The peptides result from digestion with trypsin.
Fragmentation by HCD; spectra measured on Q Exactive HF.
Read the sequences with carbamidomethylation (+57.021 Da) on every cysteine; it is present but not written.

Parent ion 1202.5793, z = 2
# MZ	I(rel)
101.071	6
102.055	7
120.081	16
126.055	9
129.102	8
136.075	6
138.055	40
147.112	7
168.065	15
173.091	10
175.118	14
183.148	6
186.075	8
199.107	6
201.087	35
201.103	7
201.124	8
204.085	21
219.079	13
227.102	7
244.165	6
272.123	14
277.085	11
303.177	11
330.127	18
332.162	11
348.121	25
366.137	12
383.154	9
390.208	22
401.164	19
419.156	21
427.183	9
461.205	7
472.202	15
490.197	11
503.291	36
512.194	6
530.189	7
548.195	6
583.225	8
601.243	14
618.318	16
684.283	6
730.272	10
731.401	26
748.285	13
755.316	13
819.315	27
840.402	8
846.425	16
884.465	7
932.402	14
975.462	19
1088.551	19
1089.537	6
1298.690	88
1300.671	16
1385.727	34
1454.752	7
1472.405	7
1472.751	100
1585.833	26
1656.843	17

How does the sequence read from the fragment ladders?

Precursor at m/z 1202.5793 and 2+, hence neutral mass 2403.144 Da.

y ladder from the C-terminus, baseline water + proton = 19.018:
y1 175.118: +156.100 = R
y(n) 303.177: +128.059 = a gap that could be Q, or A + G
y(n) 390.208: +87.031 = S
y(n) 503.291: +113.083 = L/I
y(n) 618.318: +115.027 = D
y(n) 731.401: +113.083 = L/I
y(n) 846.425: +115.024 = D
y(n) 975.462: +129.037 = E
y(n) 1088.551: +113.089 = L/I
y(n) 1298.690: +210.139 = a gap that could be L/I + P
y(n) 1385.727: +87.037 = S
y(n) 1472.751: +87.024 = S
y(n) 1585.833: +113.082 = L/I
Remainder from the last y ion to MH+: 818.32 = a gap, left open

b ions in order from the N-terminus, measured from a proton (1.007):
b2 201.087: +200.080 = a gap that could be A + E
b3 330.127: +129.040 = E
b4 401.164: +71.037 = A
b5 472.202: +71.038 = A
b6 601.243: +129.041 = E
b7 748.285: +147.042 = M(+15.99)
b8 819.315: +71.030 = A
b9 932.402: +113.087 = L/I

That gives (200.080 Da)EAAEM[+15.9949]ALSS(210.139 Da)LEDLDLS(128.059 Da)R; these steps do not settle the rest. Any L could be I.

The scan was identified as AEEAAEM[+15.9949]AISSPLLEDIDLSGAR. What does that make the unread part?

- AE: calculated 200.080, observed 200.080
- PL: calculated 210.137, observed 210.139
- GA: calculated 128.059, observed 128.059
Calculated mass 2403.148 Da; observed 2403.144 Da.

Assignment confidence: confident, 99%
Identified fragments: 1472.751 [y14], 1298.690 [y12], 503.291 [y5], 201.087 [b2], 1385.727 [y13], 819.315 [b8], 1585.833 [y15], 731.401 [y7], 348.121 [int AEM[+15.9949]], 390.208 [y4], 419.156 [int AAEM[+15.9949]], 1088.551 [y10], 975.462 [y9], 401.164 [b4], 330.127 [b3], 846.425 [y8], 618.318 [y6], 472.202 [b5], 272.123 [int EAA], 601.243 [b6], 175.118 [y1], 932.402 [b9], 748.285 [b7], 755.316 [b8-CH4SO], 219.079 [int M[+15.9949]A], 303.177 [y3], 277.085 [int EM[+15.9949]], 332.162 [int M[+15.9949]AI], 173.091 [a2], 730.272 [b7-H2O], 383.154 [b4-H2O], 201.124 [int IS], 461.205 [int EM[+15.9949]AI], 102.055 [Imm-E], 1454.752 [y14-H2O], 684.283 [b7-CH4SO]